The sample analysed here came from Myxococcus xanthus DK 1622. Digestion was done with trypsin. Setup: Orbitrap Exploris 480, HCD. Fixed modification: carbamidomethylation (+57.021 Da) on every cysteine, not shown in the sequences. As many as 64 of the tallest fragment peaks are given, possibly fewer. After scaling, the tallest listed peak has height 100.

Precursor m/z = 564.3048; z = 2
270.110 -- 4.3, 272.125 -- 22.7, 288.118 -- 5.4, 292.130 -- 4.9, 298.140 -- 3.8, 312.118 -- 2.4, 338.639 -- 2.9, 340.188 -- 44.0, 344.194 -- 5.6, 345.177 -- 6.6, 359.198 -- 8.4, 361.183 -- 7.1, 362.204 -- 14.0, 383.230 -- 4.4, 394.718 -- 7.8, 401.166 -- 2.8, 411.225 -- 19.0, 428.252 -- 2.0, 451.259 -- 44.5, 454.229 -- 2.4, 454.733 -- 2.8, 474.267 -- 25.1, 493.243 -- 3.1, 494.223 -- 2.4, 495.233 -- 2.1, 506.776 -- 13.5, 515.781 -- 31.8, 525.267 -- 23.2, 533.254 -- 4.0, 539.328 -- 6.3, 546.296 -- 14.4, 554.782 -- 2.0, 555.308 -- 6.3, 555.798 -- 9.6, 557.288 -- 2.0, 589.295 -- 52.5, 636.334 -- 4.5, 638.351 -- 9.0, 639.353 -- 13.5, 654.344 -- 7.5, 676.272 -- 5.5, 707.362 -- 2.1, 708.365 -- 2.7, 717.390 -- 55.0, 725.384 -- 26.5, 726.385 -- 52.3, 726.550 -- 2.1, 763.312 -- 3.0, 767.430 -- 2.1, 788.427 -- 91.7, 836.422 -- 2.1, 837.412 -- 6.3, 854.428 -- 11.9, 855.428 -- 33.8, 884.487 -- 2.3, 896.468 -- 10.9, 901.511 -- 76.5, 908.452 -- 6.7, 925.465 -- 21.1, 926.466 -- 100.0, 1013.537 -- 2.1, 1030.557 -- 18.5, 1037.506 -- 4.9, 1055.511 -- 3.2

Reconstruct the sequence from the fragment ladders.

Precursor (2+) at m/z 564.3048: neutral mass 1126.595 Da.

Stepping through the y ions from the C-terminus, beginning from water plus a proton (19.018):
y(n) 361.183: +342.165 = tentatively R + W, order unknown
y(n) 474.267: +113.084 = L/I
y(n) 589.295: +115.028 = D
y(n) 717.390: +128.095 = K
y(n) 788.427: +71.037 = A
y(n) 901.511: +113.084 = L/I
y(n) 1030.557: +129.046 = E
The last y ion falls 97.05 short of MH+, which corresponds to P

Take a proton (1.007) as the start and read the b series from the N-terminus:
b(n) 340.188: +339.181 = an unresolved gap
b(n) 411.225: +71.037 = A
b(n) 654.344: +243.119 = tentatively D + K, or G + W, or R + S, order unknown
b(n) 767.430: +113.086 = L/I
b(n) 896.468: +129.038 = E
Between the last b ion and the whole peptide (MH+ - H2O): 213.12 = tentatively G + R, or N + V, order unknown

The steps fix PELAKDLE{213.12}, where a mass stands for residues that they leave open. L stands for leucine or isoleucine, which have the same mass.

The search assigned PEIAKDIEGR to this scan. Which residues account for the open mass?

The gap of 213.12 is GR, calculated 213.123.
Calculated mass 1126.598 Da; observed 1126.595 Da.

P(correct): 99%
Labelled peaks:
788.427,y7
901.511,y8
717.390,y6
589.295,y5
451.259,y8++
340.188,b3
515.781,y9++
474.267,y4
411.225,b4
1030.557,y9
506.776,y9-H2O++
896.468,b8
555.798,precursor-NH3++
359.198,y6++
394.718,y7++
654.344,b6
361.183,y3
636.334,b6-H2O
383.230,a4
884.487,y8-NH3
767.430,b7
428.252,int(IAKD)